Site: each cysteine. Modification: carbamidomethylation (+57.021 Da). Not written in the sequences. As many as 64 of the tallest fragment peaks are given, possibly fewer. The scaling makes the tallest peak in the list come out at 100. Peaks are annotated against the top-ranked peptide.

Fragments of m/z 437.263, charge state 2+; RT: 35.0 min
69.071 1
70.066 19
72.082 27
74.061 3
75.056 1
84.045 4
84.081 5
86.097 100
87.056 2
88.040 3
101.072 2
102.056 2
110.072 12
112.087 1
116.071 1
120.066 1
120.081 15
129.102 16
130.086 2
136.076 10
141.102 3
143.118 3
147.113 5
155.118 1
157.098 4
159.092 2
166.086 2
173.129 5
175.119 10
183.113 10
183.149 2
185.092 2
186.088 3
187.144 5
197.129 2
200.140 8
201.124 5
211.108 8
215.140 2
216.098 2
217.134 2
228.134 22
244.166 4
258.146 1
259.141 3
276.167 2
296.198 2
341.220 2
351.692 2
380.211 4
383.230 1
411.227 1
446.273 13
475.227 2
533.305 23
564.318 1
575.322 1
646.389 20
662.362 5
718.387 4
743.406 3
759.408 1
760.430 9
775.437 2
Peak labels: 175.119 [y1+ +R]; 276.167 [y2+ +T]; 446.273 [y4+ +GL]; 533.305 [y5+ +S]; 646.389 [y6+ +L]; 760.430 [y7+ +N]; 228.134 [b2+ +LN]; 341.220 [b3+ +L]; 259.141 [y2-NH3+]; 743.406 [y7-NH3+]; 211.108 [b2-NH3+]; 411.227 [b4-NH3+]; 200.140 [a2+]; 173.129 [int LS-CO]; 183.113 [int LS-H2O]; 187.144 [int LT-CO]; 197.129 [int LT-H2O]; 201.124 [int LS]; 215.140 [int LT]; 258.146 [int LSG]; 74.061 [immonium T]; 86.097 [immonium L/I]; 87.056 [immonium N]; 112.087 [immonium R-NH3]
Sequence: LNLSGLTR
Confidence: very high, 99%
Mods: none; Formula: C37H68N12O12; Monoisotopic mass: 872.5080 Da; Share of listed intensity explained: 59%; Bond coverage: 6 of 7; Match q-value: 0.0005

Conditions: Proteolysis was carried out with trypsin. The method of fragmentation was HCD.